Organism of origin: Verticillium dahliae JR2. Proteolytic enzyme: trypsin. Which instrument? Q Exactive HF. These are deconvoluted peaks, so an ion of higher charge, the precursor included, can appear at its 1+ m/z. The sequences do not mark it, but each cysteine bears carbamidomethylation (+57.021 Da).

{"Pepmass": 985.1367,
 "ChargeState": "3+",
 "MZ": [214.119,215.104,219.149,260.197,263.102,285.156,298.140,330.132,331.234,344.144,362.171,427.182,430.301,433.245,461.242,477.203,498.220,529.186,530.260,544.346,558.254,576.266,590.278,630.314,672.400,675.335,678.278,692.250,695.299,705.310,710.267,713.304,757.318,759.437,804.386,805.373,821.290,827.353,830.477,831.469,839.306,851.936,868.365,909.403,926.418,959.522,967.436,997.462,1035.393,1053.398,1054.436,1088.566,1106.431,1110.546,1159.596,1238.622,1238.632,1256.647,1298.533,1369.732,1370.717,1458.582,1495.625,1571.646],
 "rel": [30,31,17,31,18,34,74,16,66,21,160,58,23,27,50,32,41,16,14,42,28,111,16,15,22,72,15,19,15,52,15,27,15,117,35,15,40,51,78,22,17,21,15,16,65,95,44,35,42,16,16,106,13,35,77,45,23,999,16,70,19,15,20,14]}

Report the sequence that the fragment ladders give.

Since the precursor at m/z 985.1367 has charge 3+, its neutral mass is 2952.388 Da.

y ladder, read from the C-terminal end, beginning with water plus a proton (19.018):
y2 260.197: +241.179 = a gap that may be K + L/I (this step gives no order)
y3 331.234: +71.037 = A
y4 430.301: +99.067 = V
y5 544.346: +114.045 = N
y6 672.400: +128.054 = Q
y7 759.437: +87.037 = S
y8 830.477: +71.040 = A
y9 959.522: +129.045 = E
y10 1088.566: +129.044 = E
y11 1159.596: +71.030 = A
y12 1256.647: +97.051 = P
y13 1369.732: +113.085 = L/I
Step from the final y ion to the whole peptide (MH+): 1583.66 = unidentified residues

b ladder as read from the N-terminus, with a proton (1.007) as the base:
b2 215.104: +214.097 = a gap that may be D + V (this step gives no order)
b3 362.171: +147.067 = F
b4 461.242: +99.071 = V
b5 576.266: +115.024 = D
b6 675.335: +99.069 = V
b7 804.386: +129.051 = E
b8 967.436: +163.050 = Y
b? 1298.533: +331.097 = unidentified residues

b 1298.533 plus y 1369.732 differs from the neutral mass plus two protons by 286.14 = unidentified residues

The steps fix <gap 214.097>FVDVEY<gap 331.097><gap 286.14>LPAEEASQNVA<gap 241.179>, where a mass stands for residues that they leave open. L is written for L/I.

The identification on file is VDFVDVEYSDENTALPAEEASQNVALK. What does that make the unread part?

214.097: VD, 214.095 by calculation
331.097: SDE, 331.102 by calculation
286.14: NTA, 286.128 by calculation
241.179: LK, 241.179 by calculation
The whole peptide comes to 2952.388 Da, against 2952.388 measured.

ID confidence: 99%
Interpreted peaks: 1256.65 y12, 362.17 b3, 759.44 y7, 576.27 b5, 1088.57 y10, 959.52 y9, 830.48 y8, 1159.60 y11, 298.14 int PAE, 675.34 b6, 1369.73 y13, 331.23 y3, 427.18 int PAEE, 461.24 b4, 967.44 b8, 544.35 y5, 498.22 int PAEEA, 804.39 b7, 285.16 int NVA, 215.10 b2, 260.20 y2, 214.12 int NV, 558.25 b5-H2O, 433.25 a4, 430.30 y4, 1238.63 y12-H2O, 672.40 y6, 344.14 int DVE, 1495.63 b13-H2O, 263.10 int DF, 1298.53 b11, 330.13 int AEE